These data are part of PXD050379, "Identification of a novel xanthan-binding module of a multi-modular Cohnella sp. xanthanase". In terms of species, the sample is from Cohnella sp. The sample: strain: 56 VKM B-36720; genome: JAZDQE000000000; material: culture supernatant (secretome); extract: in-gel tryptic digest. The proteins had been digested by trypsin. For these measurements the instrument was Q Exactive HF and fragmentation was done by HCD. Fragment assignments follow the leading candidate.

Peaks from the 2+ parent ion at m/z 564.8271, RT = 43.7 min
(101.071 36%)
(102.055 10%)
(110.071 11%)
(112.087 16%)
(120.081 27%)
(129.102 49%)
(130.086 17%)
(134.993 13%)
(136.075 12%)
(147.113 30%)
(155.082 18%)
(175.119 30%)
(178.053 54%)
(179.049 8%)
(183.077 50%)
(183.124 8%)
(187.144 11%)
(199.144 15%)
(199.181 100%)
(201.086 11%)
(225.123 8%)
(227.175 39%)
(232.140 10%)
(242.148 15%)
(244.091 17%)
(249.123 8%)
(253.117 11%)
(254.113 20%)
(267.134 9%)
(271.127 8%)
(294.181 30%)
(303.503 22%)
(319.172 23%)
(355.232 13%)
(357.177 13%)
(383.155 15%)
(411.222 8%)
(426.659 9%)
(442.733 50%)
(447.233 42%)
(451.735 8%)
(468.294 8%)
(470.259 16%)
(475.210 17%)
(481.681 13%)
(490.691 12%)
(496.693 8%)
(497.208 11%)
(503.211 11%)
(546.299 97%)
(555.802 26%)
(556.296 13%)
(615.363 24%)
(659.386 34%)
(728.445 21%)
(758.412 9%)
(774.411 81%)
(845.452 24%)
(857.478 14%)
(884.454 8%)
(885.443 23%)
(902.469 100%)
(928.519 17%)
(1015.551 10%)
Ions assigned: 101.071 (imm. Q), 112.087 (imm. R-NH3), 175.119 (y1), 199.181 (a2), 227.175 (b2), 232.140 (y2), 242.148 (internal LQ), 244.091 (internal QD), 319.172 (y3), 355.232 (b3), 357.177 (internal LQD), 442.733 (y8-H2O^2), 447.233 (y4), 451.735 (y8^2), 470.259 (b4), 546.299 (y5), 659.386 (y6), 774.411 (y7), 884.454 (y8-H2O), 885.443 (y8-NH3), 902.469 (y8), 1015.551 (y9)
Interpretation: LLQDIVQSGR - 0.90
Modified residues: none
Formula: C48H85N15O16
Calculated monoisotopic mass: 1127.6299 Da
Precursor mass error: +8.7 ppm
Explained intensity: 52%
Cleavages seen: 9 of 9
Source protein: Putative dehydrogenase (DFP98_105143, A0A3D9KH04)
Protein positions: 135-144
Residues the ladder does not order: none